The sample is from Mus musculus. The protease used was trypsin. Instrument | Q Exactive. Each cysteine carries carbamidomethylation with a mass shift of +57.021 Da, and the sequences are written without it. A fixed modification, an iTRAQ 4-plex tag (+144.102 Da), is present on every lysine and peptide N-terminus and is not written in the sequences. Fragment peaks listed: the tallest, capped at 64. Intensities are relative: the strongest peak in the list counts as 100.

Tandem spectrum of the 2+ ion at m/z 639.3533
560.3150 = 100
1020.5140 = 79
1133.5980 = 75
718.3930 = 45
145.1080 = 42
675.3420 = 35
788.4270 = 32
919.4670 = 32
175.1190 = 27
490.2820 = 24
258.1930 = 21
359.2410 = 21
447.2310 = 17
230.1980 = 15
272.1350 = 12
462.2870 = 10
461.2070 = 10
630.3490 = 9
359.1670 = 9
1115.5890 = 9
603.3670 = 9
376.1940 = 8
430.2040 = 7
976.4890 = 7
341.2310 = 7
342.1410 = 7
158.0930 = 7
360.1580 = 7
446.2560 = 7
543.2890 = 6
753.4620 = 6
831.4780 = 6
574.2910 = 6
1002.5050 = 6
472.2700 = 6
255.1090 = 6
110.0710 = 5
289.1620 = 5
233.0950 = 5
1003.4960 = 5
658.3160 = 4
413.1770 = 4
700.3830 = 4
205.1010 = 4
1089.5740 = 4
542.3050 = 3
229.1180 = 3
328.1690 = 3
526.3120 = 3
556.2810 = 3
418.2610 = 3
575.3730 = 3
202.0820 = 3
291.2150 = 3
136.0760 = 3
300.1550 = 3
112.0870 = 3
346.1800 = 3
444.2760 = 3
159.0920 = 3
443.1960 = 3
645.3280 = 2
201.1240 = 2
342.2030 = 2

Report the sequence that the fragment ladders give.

A precursor at m/z 639.3533 with charge 2+ means a neutral mass of 1276.692 Da.

Beginning at water plus a proton (19.018), read the y ions from the C-terminus:
y1 175.1190: +156.1012 = R
y2 289.1620: +114.0430 = N
y3 376.1940: +87.0320 = S
y4 447.2310: +71.0370 = A
y5 560.3150: +113.0840 = L/I
y6 675.3420: +115.0270 = D
y7 788.4270: +113.0850 = L/I
y8 919.4670: +131.0400 = M
y9 1020.5140: +101.0470 = T
From: last y ion; to: whole peptide (MH+); difference: 257.19 = L/I with the terminal +144.10

b series, read from the N-terminus, beginning at a proton (1.007):
b1 258.1930: +257.1857 = L/I with the terminal +144.10
b2 359.2410: +101.0480 = T
b3 490.2820: +131.0410 = M
b4 603.3670: +113.0850 = L/I
b5 718.3930: +115.0260 = D
b6 831.4780: +113.0850 = L/I

The peptide matched here is LTMLDIASNR; its mass is calculated as 1276.693 Da. The mass differences alone cannot distinguish L from I.

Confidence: confident, 99%
Fragment matches: 112.0870 R-NH3 immonium | 145.1080 intact tag | 158.0930 y1-NH3 | 175.1190 y1 | 201.1240 internal LD-CO | 202.0820 internal SN | 205.1010 internal TM-CO | 229.1180 internal LD | 230.1980 a1 | 233.0950 internal TM | 258.1930 b1 | 272.1350 y2-NH3 | 289.1620 y2 | 300.1550 internal DIA | 328.1690 internal TML-H2O | 341.2310 b2-H2O | 342.2030 internal LDI | 346.1800 internal TML | 359.1670 y3-NH3 | 359.2410 b2 | 360.1580 internal MLD | 376.1940 y3 | 430.2040 y4-NH3 | 447.2310 y4 | 461.2070 internal TMLD | 462.2870 a3 | 472.2700 b3-H2O | 490.2820 b3 | 542.3050 y5-H2O | 543.2890 y5-NH3 | 560.3150 y5 | 575.3730 a4 | 603.3670 b4 | 630.3490 precursor-H2O²⁺ | 658.3160 y6-NH3 | 675.3420 y6 | 700.3830 b5-H2O | 718.3930 b5 | 788.4270 y7 | 831.4780 b6 | 919.4670 y8 | 1002.5050 y9-H2O | 1003.4960 y9-NH3 | 1020.5140 y9